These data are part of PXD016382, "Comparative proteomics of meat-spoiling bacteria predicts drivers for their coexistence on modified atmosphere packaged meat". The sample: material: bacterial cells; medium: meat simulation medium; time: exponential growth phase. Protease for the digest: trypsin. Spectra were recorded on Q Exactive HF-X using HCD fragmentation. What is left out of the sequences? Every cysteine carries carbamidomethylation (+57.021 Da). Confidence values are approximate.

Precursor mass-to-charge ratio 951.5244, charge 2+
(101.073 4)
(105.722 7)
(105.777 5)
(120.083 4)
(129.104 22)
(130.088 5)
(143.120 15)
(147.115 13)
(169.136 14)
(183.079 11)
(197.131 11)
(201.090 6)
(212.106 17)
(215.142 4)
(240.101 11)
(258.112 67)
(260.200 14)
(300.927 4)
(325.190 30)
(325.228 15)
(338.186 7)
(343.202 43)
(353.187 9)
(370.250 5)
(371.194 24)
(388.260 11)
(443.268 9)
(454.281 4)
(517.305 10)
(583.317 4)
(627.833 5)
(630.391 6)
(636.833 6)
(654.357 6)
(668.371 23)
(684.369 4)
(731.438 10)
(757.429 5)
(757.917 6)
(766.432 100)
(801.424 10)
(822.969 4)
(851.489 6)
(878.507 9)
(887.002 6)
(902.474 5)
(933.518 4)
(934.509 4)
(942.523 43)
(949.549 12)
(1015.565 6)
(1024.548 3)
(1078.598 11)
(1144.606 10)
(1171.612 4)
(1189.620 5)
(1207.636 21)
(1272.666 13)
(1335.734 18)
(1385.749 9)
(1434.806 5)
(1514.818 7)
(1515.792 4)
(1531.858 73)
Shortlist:
1. EAGIPVKEEAFTLEQLK [0.99]
Modifications: none; Molecular formula: C86H140N20O28; Monoisotopic mass: 1901.0146 Da; Precursor mass error: +10.3 ppm; Cleavages seen: 16 of 16; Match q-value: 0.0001; Protein match: D-alanine aminotransferase (dat, A0AAW9K5R7); Residues: 217-233; Taxon: Carnobacterium maltaromaticum; Precursor neutral mass: 1901.034 Da; Residues the ladder does not order: none
Fragment ions: {"147.115": "y1 +K", "260.200": "y2 +L", "388.260": "y3 +Q", "517.305": "y4 +E", "630.391": "y5 +L", "731.438": "y6 +T", "878.507": "y7 +F", "949.549": "y8 +A", "1078.598": "y9 +E", "1207.636": "y10 +E", "1335.734": "y11 +K", "668.371": "y11(2+)", "1434.806": "y12 +V", "1531.858": "y13 +P", "766.432": "y13(2+)", "822.969": "y14(2+) +I", "851.489": "y15(2+) +G", "887.002": "y16(2+) +A", "201.090": "b2 +EA", "258.112": "b3 +G", "371.194": "b4 +I", "1024.548": "b10", "1171.612": "b11 +F", "1272.666": "b12 +T", "636.833": "b12(2+)", "1385.749": "b13 +L", "129.104": "y1-H2O", "130.088": "y1-NH3", "370.250": "y3-H2O", "1189.620": "y10-H2O", "1514.818": "y13-NH3", "757.429": "y13-H2O(2+)", "757.917": "y13-NH3(2+)", "183.079": "b2-H2O", "240.101": "b3-H2O", "353.187": "b4-H2O", "627.833": "b12-H2O(2+)", "684.369": "b13-H2O(2+)", "343.202": "a4", "942.523": "precursor-H2O(2+)", "169.136": "PV-CO internal", "197.131": "PV internal", "215.142": "TL internal", "325.228": "PVK internal", "583.317": "PVKEE internal", "654.357": "PVKEEA internal", "101.073": "imm. Q", "120.083": "imm. F"}